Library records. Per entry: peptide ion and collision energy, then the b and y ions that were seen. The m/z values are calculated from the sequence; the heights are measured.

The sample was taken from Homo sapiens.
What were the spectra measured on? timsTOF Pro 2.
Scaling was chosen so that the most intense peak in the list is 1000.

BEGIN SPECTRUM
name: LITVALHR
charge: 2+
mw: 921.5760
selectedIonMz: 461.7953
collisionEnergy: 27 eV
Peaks
696.415 1000 y6
595.367 492 y5
809.499 370 y7
425.262 309 y3
496.299 305 y4
328.223 264 b3
END SPECTRUM

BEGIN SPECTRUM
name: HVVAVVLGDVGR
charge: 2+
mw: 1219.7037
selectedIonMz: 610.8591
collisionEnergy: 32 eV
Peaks
336.203 1000 b3
814.478 944 y8
715.410 895 y7
885.515 831 y9
446.236 796 y4
984.584 789 y10
506.309 753 b5
237.135 655 b2
407.240 563 b4
503.257 542 y5
1083.652 507 y11
616.341 338 y6
605.377 310 b6
331.209 282 y3
890.509 282 b9
END SPECTRUM

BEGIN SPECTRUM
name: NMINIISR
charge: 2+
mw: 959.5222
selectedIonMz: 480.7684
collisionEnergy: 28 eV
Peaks
246.091 1000 b2
602.362 851 y5
715.446 633 y6
488.319 303 y4
586.302 292 b5
699.386 292 b6
359.175 287 b3
375.235 250 y3
END SPECTRUM

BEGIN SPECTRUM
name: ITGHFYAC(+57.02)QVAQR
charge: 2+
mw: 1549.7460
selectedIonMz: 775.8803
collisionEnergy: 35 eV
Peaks
719.351 1000 b6
374.215 772 y3
1142.541 480 y9
995.473 466 y8
761.372 384 y6
409.219 369 b4
790.388 325 b7
1376.642 315 b12
473.283 311 y4
832.409 311 y7
556.288 301 b5
1177.546 281 b10
1248.583 97 b11
END SPECTRUM

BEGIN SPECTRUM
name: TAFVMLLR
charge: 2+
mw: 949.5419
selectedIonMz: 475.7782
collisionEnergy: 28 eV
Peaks
320.160 1000 b3
778.464 969 y6
401.287 946 y3
631.396 931 y5
532.328 808 y4
849.502 646 y7
END SPECTRUM

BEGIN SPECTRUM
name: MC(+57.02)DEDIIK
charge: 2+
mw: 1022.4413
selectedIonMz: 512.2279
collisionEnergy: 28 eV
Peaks
732.377 1000 y6
292.078 928 b2
877.343 797 b7
892.408 703 y7
651.175 630 b5
617.350 391 y5
END SPECTRUM

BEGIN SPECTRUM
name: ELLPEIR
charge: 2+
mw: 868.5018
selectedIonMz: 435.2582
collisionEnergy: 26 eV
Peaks
514.298 1000 y4
288.203 379 y2
417.246 332 y3
740.466 272 y6
243.134 230 b2
627.382 136 y5
END SPECTRUM

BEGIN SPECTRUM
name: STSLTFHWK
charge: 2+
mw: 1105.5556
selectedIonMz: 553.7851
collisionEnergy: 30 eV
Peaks
918.483 1000 y7
718.367 847 y5
831.451 771 y6
276.119 732 b3
470.251 701 y3
960.457 484 b8
333.192 306 y2
617.319 185 y4
774.378 140 b7
637.319 121 b6
END SPECTRUM

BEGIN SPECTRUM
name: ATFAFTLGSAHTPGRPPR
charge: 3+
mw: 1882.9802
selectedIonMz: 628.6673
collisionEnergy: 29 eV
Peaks
673.868 1000 y13²⁺
566.802 797 y11²⁺
747.402 779 y14²⁺
538.291 749 y10²⁺
782.921 693 y15²⁺
623.344 675 y12²⁺
603.301 577 b12²⁺
856.455 558 y16²⁺
391.198 521 b4
639.314 521 b6
340.204 460 y6²⁺
780.448 423 y7
369.224 374 y3
494.775 245 y9²⁺
525.326 55 y4
END SPECTRUM

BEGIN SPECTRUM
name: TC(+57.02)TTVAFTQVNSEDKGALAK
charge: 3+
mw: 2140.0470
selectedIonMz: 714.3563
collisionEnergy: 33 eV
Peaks
889.968 1000 y17²⁺
839.444 771 y16²⁺
789.910 724 y15²⁺
831.457 712 y8
940.492 600 y18²⁺
680.857 577 y13²⁺
754.391 518 y14²⁺
566.304 441 y11²⁺
1131.600 388 y11
1360.707 353 y13
1032.532 335 y10
262.086 323 b2
END SPECTRUM

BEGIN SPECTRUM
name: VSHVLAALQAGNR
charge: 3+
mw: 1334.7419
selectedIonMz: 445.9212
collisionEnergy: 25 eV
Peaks
423.235 1000 b4
536.319 685 b5
417.220 631 y4
607.356 583 b6
678.393 530 b7
324.167 506 b3
658.363 488 y6
913.521 488 y9
545.279 482 y5
791.477 447 b8
729.400 417 y7
346.183 399 y3
919.536 220 b9
END SPECTRUM

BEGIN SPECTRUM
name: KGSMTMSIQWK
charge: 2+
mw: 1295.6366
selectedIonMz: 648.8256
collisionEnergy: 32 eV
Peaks
404.196 1000 b4
333.192 800 y2
1150.538 782 b10
461.251 646 y3
1024.495 636 y8
964.459 609 b9
836.400 518 b8
893.455 509 y7
661.367 500 y5
792.407 491 y6
1111.527 455 y9
1168.549 418 y10
END SPECTRUM

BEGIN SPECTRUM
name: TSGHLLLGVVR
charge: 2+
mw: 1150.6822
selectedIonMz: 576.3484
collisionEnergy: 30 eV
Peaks
656.445 1000 y6
383.167 918 b4
769.529 536 y7
609.336 500 b6
543.361 91 y5
END SPECTRUM